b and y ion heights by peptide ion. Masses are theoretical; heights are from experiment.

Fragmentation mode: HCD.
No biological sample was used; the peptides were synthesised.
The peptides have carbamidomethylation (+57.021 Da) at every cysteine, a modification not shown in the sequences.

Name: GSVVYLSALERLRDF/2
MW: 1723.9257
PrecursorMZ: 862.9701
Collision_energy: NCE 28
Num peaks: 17
244.1292 60 b(3)
281.1132 10 y(2)
343.1976 70 b(4)
437.2143 10 y(3)
506.2609 40 b(5)
550.2984 30 y(4)
619.3450 20 b(6)
691.8750 30 y(11)++
706.3995 120 y(5)
722.9172 120 b(13)++
741.4092 30 y(12)++
780.4307 999 b(14)++
834.4594 10 y(14)++
890.4982 10 b(9)
1019.5632 30 y(8)
1106.5953 30 y(9)
1175.6418 10 b(11)

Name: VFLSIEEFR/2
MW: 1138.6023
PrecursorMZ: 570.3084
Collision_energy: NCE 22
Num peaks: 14
175.1190 20 y(1)
247.1441 959 b(2)
322.1874 50 y(2)
347.1819 10 y(5)++
360.2282 220 b(3)
447.2400 240 y(7)++
451.2299 60 y(3)
520.7742 100 y(8)++
560.3442 30 b(5)
580.2725 300 y(4)
693.3566 210 y(5)
780.3887 749 y(6)
893.4727 999 y(7)
1040.5411 90 y(8)

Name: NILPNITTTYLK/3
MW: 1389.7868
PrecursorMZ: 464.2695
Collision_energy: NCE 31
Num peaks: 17
147.1128 453 y(1)
228.1343 999 b(2)
260.1969 293 y(2)
313.1814 27 y(5)++
341.2183 559 b(3)
423.2602 186 y(3)
438.2711 160 b(4)
524.3079 146 y(4)
525.7951 107 y(9)++
552.3140 173 b(5)
582.3372 40 y(10)++
625.3555 213 y(5)
726.4033 266 y(6)
839.4873 40 y(7)
867.4935 27 b(8)
953.5302 67 y(8)
1050.5830 27 y(9)

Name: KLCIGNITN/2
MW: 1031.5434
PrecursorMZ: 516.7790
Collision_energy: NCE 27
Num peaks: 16
133.0608 999 y(1)
234.1084 769 y(2)
242.1863 50 b(2)
343.6863 40 b(6)++
347.1925 40 y(3)
400.2284 80 b(7)++
402.2169 80 b(3)
450.7522 430 b(8)++
515.3010 200 b(4)
518.2569 60 y(5)
572.3225 30 b(5)
631.3409 40 y(6)
686.3654 320 b(6)
791.3716 30 y(7)
799.4495 689 b(7)
900.4971 559 b(8)

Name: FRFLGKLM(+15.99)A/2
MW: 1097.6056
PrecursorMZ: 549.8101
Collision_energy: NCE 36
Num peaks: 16
237.0903 354 y(2)
304.1768 135 b(2)
350.1744 83 y(3)
375.2265 52 b(6)++
431.7685 385 b(7)++
451.2452 62 b(3)
476.2758 21 y(8)++
478.2694 21 y(4)
505.2862 52 b(8)++
535.2908 42 y(5)
564.3293 177 b(4)
621.3508 364 b(5)
648.3749 10 y(6)
749.4457 999 b(6)
795.4433 31 y(7)
862.5298 219 b(7)

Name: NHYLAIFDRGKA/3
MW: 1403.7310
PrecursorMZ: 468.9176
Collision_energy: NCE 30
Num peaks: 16
216.1399 70 y(4)++
252.1091 579 b(2)
300.1505 40 b(5)++
347.1876 230 y(6)++
403.7296 130 y(7)++
415.1725 260 b(3)
439.2481 120 y(8)++
495.7902 120 y(9)++
528.2565 310 b(4)
546.2994 310 y(5)
577.3218 220 y(10)++
599.2936 629 b(5)
645.8513 40 y(11)++
693.3679 999 y(6)
712.3777 90 b(6)
877.4890 210 y(8)

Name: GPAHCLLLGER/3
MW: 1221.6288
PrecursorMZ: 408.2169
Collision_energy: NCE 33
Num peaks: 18
155.0815 30 b(2)
175.1190 420 y(1)
226.1186 40 b(3)
237.6372 30 y(4)++
294.1792 60 y(5)++
304.1616 50 y(2)
318.6497 40 b(6)++
361.1830 999 y(3)
363.1775 50 b(4)
460.2446 50 b(9)++
474.2671 959 y(4)
499.2660 30 y(8)++
523.2082 70 b(5)
587.3511 170 y(5)
636.2922 210 b(6)
700.4352 30 y(6)
749.3763 80 b(7)
860.4658 50 y(7)

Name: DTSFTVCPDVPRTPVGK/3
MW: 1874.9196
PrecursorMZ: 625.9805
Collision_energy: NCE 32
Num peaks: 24
147.1128 80 y(1)
204.1343 190 y(2)
217.0819 280 b(2)
304.1139 80 b(3)
377.7321 50 y(7)++
400.2554 70 y(4)
427.2664 200 y(8)++
451.1823 10 b(4)
484.7798 40 y(9)++
501.3031 30 y(5)
533.3062 609 y(10)++
552.2300 30 b(5)
613.3215 999 y(11)++
657.4042 20 y(6)
662.8557 170 y(12)++
713.3796 290 y(13)++
754.4570 619 y(7)
786.9138 90 y(14)++
830.4298 70 y(15)++
853.5254 250 y(8)
968.5524 100 y(9)
1065.6051 869 y(10)
1225.6357 220 y(11)
1324.7042 30 y(12)

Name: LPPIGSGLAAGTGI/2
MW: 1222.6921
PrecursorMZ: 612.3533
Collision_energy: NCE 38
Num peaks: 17
132.1019 500 y(1)
189.1234 999 y(2)
211.1441 569 b(2)
290.1711 160 y(3)
308.1969 579 b(3)
347.1925 80 y(4)
418.2296 40 y(5)
421.2809 90 b(4)
478.3024 40 b(5)
565.3344 50 b(6)
622.3559 509 b(7)
735.4399 390 b(8)
746.4043 40 y(9)
806.4771 509 b(9)
877.5142 140 b(10)
934.5356 80 b(11)
1092.6047 30 b(13)

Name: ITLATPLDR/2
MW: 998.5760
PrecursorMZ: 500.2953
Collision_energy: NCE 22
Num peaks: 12
175.1190 20 y(1)
215.1390 539 b(2)
301.1689 20 y(5)++
328.2231 70 b(3)
393.2294 110 y(7)++
399.2602 130 b(4)
443.7533 90 y(8)++
500.2827 999 y(4)
601.3304 450 y(5)
672.3675 519 y(6)
785.4516 839 y(7)
886.4993 170 y(8)

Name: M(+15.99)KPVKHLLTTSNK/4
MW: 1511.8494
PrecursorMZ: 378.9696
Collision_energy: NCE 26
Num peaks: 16
147.1128 220 y(1)
225.1214 80 y(4)++
261.1557 380 y(2)
275.6452 100 y(5)++
276.1376 230 b(2)
348.1878 999 y(3)
369.2100 230 b(6)++
425.7520 759 b(7)++
449.2354 859 y(4)
482.2940 190 b(8)++
521.3062 50 y(9)++
532.8179 120 b(9)++
550.2831 839 y(5)
583.3417 50 b(10)++
600.3538 60 b(5)
663.3672 70 y(6)

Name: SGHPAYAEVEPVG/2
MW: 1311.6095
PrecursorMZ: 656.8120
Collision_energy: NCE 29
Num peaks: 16
175.1077 80 y(2)
272.1605 999 y(3)
282.1197 70 b(3)
379.1725 10 b(4)
401.2031 40 y(4)
407.1799 40 b(8)++
450.2096 60 b(5)
456.7141 60 b(9)++
521.2354 70 b(10)++
569.7618 70 b(11)++
613.2729 100 b(6)
619.2960 10 b(12)++
684.3100 110 b(7)
813.3526 280 b(8)
912.4210 250 b(9)
1041.4636 789 b(10)

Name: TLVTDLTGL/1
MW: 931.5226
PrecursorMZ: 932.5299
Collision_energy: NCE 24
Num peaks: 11
132.1019 50 y(1)
314.2074 70 b(3)
403.2551 70 y(4)
415.2551 110 b(4)
518.2820 90 y(5)
530.2820 310 b(5)
619.3297 360 y(6)
643.3661 879 b(6)
718.3981 260 y(7)
744.4138 999 b(7)
801.4352 589 b(8)